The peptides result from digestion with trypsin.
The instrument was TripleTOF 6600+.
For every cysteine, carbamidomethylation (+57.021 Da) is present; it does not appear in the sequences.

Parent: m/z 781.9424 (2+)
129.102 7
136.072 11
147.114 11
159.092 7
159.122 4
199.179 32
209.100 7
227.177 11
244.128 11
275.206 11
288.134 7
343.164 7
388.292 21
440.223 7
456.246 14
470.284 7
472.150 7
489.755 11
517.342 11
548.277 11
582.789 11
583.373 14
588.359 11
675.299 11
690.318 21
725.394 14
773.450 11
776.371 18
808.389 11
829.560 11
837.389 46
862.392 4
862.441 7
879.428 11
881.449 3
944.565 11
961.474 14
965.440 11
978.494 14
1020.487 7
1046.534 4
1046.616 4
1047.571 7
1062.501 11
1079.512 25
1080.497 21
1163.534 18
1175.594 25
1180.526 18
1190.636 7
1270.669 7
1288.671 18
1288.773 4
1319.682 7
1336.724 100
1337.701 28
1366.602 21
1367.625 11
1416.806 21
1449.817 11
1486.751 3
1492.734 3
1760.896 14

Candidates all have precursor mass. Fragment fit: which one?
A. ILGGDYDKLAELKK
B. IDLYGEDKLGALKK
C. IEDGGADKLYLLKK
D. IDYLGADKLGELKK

ILGGDYDKLAELKK, candidate A.

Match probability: 99%
Identified fragments:
y1 147.114
y2 275.206
y3 388.292
y4 517.342
y7 829.560
y8 944.565
y12 1336.724
y13 1449.817
y13(2+) 725.394
b2 227.177
b5 456.246
b8 862.441
b10 1046.534
b11 1175.594
b12 1288.671
y1-H2O 129.102
y12-NH3 1319.682
b12-H2O 1270.669
a2 199.179
internal-LGGD 343.164